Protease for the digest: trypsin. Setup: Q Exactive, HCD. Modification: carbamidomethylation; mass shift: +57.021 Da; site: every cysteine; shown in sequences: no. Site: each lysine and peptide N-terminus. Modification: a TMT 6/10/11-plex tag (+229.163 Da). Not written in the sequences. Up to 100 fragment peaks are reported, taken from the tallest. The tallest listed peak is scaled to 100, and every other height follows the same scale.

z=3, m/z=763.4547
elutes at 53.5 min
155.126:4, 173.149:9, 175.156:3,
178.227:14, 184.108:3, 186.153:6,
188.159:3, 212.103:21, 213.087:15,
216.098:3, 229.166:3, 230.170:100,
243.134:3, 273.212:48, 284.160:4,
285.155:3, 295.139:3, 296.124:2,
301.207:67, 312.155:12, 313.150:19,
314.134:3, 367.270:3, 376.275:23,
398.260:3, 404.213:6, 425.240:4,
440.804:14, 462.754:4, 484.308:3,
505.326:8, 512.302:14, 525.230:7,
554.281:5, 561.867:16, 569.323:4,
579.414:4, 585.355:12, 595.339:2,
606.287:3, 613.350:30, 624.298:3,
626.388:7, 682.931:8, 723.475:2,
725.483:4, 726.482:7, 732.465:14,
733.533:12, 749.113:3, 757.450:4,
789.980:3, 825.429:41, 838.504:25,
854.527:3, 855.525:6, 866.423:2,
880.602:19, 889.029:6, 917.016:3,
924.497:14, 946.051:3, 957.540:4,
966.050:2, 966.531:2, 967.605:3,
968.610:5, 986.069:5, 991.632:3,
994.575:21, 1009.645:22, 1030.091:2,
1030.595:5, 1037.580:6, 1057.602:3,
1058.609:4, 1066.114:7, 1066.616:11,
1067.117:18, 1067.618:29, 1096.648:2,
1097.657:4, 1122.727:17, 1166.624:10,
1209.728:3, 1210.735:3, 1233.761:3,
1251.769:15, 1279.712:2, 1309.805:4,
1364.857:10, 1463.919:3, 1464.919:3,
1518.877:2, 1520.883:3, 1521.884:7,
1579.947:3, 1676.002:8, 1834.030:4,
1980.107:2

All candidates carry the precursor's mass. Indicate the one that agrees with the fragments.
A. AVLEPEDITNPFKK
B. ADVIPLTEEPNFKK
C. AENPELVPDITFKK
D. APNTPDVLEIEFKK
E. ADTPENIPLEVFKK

APNTPDVLEIEFKK (D).

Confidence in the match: firm
Annotation: 184.108 -> internal PN-CO, 212.103 -> internal PN, 213.087 -> internal PD, 216.098 -> internal NT, 230.170 -> whole tag, 243.134 -> internal LE, 273.212 -> a1+, 295.139 -> internal PNT-H2O, 296.124 -> internal TPD-H2O, 301.207 -> b1+, 312.155 -> internal PDV, 313.150 -> internal PNT, 314.134 -> internal TPD, 367.270 -> y2++, 376.275 -> y1+, 398.260 -> b2+, 425.240 -> internal PDVL, 440.804 -> y3++, 484.308 -> a3+, 505.326 -> y4++, 512.302 -> b3+, 525.230 -> internal PNTPD, 554.281 -> internal PDVLE, 561.867 -> y5++, 585.355 -> a4+, 595.339 -> b4-H2O+, 613.350 -> b4+, 624.298 -> internal PNTPDV, 626.388 -> y6++, 682.931 -> y7++, 732.465 -> y8++, 733.533 -> y2+, 757.450 -> p-H2O+++, 789.980 -> y9++, 825.429 -> b6+, 838.504 -> y10++, 880.602 -> y3+, 889.029 -> y11++, 924.497 -> b7+, 946.051 -> y12++, 986.069 -> y13-NH3++, 991.632 -> y4-H2O+, 994.575 -> y13++, 1009.645 -> y4+, 1037.580 -> b8+, 1122.727 -> y5+, 1166.624 -> b9+, 1233.761 -> y6-H2O+, 1251.769 -> y6+, 1279.712 -> b10+, 1364.857 -> y7+, 1463.919 -> y8+, 1464.919 -> y8+ 13C, 1676.002 -> y10+